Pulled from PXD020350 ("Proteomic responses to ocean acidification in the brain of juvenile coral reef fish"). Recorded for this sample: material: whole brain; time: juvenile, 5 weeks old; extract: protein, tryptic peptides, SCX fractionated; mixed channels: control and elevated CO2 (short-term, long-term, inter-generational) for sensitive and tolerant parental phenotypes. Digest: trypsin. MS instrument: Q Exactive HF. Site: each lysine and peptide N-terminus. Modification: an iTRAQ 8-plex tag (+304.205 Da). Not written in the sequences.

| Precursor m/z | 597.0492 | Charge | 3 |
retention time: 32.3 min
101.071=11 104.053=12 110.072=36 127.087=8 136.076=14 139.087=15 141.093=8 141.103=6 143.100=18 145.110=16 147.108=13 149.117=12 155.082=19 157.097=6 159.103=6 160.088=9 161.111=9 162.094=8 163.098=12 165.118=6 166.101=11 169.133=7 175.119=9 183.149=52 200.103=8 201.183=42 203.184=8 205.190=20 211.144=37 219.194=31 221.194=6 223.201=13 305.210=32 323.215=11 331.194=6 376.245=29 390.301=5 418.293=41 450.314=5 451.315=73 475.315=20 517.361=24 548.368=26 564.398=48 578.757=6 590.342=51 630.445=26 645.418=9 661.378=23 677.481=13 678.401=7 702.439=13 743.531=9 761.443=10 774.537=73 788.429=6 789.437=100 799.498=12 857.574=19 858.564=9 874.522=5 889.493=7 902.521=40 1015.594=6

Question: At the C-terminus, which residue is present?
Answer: Lysine (K).

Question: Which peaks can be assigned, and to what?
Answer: 451.32: y1 | 564.40: y2 | 677.48: y3 | 774.54: y4 | 376.25: b1 | 475.32: b2 | 590.34: b3 | 661.38: b4 | 789.44: b5 | 902.52: b6 | 1015.59: b7 | 761.44: a5 | 874.52: a6 | 101.07: Imm-Q | 305.21: cleaved tag

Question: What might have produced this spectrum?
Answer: AVDAQLLPLIK
How sure: 99%
Another precursor seems to contribute: LVLLNMPGPPK, 3+, precursor 596.37. Ions: 517.36: b2 | 548.37: y2 | 630.45: b3 | 645.42: y3 | 702.44: y4 | 743.53: b4 | 799.50: y5 | 857.57: b5